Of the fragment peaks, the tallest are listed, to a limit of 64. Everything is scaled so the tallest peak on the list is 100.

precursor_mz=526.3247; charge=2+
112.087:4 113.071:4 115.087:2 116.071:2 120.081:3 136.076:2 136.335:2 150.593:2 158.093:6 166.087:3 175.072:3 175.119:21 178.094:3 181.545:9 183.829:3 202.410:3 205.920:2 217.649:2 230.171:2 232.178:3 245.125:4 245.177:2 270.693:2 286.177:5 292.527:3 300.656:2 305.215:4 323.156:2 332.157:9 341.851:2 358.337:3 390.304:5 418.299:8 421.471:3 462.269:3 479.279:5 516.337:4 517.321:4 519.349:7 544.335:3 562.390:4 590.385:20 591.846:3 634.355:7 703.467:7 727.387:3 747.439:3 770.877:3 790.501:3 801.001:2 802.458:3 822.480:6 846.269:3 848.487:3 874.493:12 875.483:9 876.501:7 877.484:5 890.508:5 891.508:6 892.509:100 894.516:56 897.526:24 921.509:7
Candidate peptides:
- (+304.21)-LTALSSR - probable, 95%
Modifications: a TMTpro tag on the N-terminus; Formula: C39[13C]7H83N11[15N]2O14; Precursor error: -0.9 ppm; Intensity explained: 26%; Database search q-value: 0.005; Species: Mus musculus; Precursor neutral mass: 1050.635 Da; Order not shown by the fragments: none
Interpreted peaks: 175.119 [y(1)+]; 590.385 [b(3)+]; 332.157 [y(3)-NH3+]; 418.299 [b(1)+]; 519.349 [b(2)+]; 703.467 [b(4)+]; 634.355 [y(6)+]; 158.093 [y(1)-NH3+]; 390.304 [a(1)+]; 286.177 [internal TAL]; 245.125 [y(2)-NH3+]; 112.087 [imm(R-NH3)]; 562.390 [a(3)+]; 517.321 [precursor-H2O++]; 305.215 [tag ion]; 462.269 [y(4)+]; 790.501 [b(5)+]

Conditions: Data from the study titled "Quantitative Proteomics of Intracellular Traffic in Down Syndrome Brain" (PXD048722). The biological material was derived from Mus musculus. Recorded for this sample: strain: Ts65Dn x B6C3F1 offspring; material: cerebral cortex synaptic fraction; extract: Triton-insoluble synaptic fraction. The protease used was trypsin. These spectra were measured on Orbitrap Fusion.